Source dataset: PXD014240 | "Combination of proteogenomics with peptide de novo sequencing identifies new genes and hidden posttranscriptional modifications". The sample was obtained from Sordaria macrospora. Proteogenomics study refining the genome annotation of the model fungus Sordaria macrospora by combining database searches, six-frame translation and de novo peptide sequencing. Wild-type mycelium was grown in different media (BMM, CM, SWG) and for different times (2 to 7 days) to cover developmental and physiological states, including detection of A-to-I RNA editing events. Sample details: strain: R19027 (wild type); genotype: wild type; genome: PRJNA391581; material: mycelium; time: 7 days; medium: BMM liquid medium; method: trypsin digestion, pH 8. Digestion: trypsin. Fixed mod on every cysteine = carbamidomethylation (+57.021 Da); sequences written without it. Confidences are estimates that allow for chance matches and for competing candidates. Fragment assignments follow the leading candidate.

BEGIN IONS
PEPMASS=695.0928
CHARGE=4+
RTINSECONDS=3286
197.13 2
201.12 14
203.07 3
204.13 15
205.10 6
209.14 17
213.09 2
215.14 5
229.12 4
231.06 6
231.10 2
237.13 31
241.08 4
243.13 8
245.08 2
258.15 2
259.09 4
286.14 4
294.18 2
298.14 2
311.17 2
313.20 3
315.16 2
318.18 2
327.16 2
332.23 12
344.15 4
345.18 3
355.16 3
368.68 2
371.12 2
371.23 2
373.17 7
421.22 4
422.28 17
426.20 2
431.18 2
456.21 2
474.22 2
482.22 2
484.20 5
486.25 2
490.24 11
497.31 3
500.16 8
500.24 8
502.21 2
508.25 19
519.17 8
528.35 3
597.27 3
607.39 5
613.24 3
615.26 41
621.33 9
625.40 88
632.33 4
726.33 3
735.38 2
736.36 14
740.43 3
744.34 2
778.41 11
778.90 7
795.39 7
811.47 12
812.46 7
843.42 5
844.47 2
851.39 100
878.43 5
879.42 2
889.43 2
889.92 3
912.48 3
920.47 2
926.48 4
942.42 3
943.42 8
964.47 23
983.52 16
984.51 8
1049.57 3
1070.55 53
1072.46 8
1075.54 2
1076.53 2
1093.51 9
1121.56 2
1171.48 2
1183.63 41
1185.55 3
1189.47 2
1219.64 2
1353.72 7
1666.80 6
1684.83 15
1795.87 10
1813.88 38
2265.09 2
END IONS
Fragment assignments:
m/z 204.13: y2
m/z 332.23: y3
m/z 528.35: y5
m/z 625.40: y6
m/z 313.20: y6^2+
m/z 209.14: y6^3+
m/z 811.47: y8
m/z 926.48: y9
m/z 983.52: y10
m/z 1070.55: y11
m/z 1183.63: y12
m/z 1353.72: y14
m/z 778.41: y16^2+
m/z 1684.83: y17
m/z 1813.88: y18
m/z 237.13: b2
m/z 421.22: b4
m/z 508.25: b5
m/z 621.33: b6
m/z 311.17: b6^2+
m/z 736.36: b7
m/z 368.68: b7^2+
m/z 851.39: b8
m/z 426.20: b8^2+
m/z 964.47: b9
m/z 1093.51: b10
m/z 1666.80: y17-H2O
m/z 1795.87: y18-H2O
m/z 490.24: b5-H2O
m/z 197.13: internal-VP
m/z 201.12: internal-SL
m/z 203.07: internal-SD
m/z 215.14: internal-IE-CO
m/z 229.12: internal-LD
m/z 231.06: internal-DD
m/z 231.10: internal-EE-CO
m/z 241.08: internal-EE-H2O
m/z 243.13: internal-IE
m/z 258.15: internal-LSG
m/z 259.09: internal-EE
m/z 286.14: internal-DGL
m/z 294.18: internal-PPV
m/z 344.15: internal-LDD
m/z 371.23: internal-GLLS
m/z 373.17: internal-SDGL
m/z 422.28: internal-PPVK
m/z 431.18: internal-SLDD
m/z 500.24: internal-PSSLD
m/z 615.26: internal-PSSLDD
Best match: HVPSSLDDIEESDGLLSGDGEPPVKGK
Confidence: 0.99
Modifications: none
Chemical formula: C118H189N31O46
Calculated mass: 2776.3403 Da
Precursor error: +0.6 ppm
Share of listed intensity explained: 80%
Cleavages seen: 19 of 26
Protein match: Amine oxidase domain-containing protein (SMACR_03182, A0A8S9A187)
Residues: 61-87
Neutral mass: 2776.342 Da
Likely interfering peptide: GFLEM(ox)YGELEGK/2 at m/z 694.82, with b2 205.10, b3 318.18, y6 632.33, y7 795.39, y8 942.42